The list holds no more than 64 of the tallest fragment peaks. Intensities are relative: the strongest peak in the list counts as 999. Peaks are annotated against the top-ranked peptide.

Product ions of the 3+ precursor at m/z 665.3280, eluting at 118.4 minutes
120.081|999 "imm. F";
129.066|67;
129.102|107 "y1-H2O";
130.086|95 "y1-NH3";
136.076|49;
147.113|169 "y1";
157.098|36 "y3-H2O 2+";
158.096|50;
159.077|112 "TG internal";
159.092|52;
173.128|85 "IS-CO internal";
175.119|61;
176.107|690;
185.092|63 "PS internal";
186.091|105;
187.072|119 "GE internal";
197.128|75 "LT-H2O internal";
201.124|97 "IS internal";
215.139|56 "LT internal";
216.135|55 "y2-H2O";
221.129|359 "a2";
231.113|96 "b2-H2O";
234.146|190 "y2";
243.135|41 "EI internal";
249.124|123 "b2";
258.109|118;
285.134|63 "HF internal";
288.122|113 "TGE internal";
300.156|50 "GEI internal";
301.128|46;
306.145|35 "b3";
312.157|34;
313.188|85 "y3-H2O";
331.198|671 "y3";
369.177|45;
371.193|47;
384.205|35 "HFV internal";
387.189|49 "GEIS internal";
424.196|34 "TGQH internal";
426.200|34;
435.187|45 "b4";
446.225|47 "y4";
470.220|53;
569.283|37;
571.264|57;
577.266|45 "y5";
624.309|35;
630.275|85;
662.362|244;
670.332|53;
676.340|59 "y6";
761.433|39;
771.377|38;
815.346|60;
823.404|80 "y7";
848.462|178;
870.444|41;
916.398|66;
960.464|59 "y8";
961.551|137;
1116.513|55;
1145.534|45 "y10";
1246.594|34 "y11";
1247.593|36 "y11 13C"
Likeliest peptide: FTGEISLTGQHFVMDPSK (prob. 99%)
Elemental formula: C89H136N22O28S; Mass error: +0.3 ppm; Intensity explained: 63%; Bond coverage: 13 of 17; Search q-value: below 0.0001

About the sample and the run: The study's record names Candida albicans and Proteus mirabilis HI4320. Sample conditions: strain: HI4320; medium: KBM cell culture medium; treatment: none (unconditioned medium); time: 5 h. Digestion was done with trypsin. Data acquired on Q Exactive HF.